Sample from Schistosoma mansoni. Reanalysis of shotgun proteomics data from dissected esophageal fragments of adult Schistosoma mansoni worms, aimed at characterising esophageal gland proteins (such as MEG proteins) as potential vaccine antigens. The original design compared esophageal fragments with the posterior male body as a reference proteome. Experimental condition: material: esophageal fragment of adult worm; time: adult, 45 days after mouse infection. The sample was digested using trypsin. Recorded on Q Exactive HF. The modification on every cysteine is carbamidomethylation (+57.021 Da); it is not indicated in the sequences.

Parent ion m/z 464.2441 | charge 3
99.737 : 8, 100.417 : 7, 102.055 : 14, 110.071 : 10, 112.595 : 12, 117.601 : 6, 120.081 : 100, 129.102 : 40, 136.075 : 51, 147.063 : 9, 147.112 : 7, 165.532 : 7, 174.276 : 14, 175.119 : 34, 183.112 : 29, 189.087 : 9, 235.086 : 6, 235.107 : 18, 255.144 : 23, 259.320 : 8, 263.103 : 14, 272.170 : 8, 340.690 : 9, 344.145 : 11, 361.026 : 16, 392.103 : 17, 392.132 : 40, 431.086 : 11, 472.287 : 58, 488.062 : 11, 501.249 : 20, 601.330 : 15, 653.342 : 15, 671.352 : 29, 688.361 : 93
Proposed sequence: EVDFIVSESLPR
Estimated probability: 0.99
Not ruled out: none close
Modified residues: none | Calculated monoisotopic mass: 1389.7140 Da | Backbone bonds with an ion: 6 of 11 | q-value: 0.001 | Source protein: F-actin-capping protein subunit alpha (G4LVU9) | Residues: 217-228
Annotation: 102.055 -> a1 | 120.081 -> immonium F | 175.119 -> y1 | 235.107 -> int. DF-28 | 255.144 -> y2-17 | 263.103 -> int. DF | 272.170 -> y2 | 344.145 -> b3 | 472.287 -> y4 | 601.330 -> y5 | 688.361 -> y6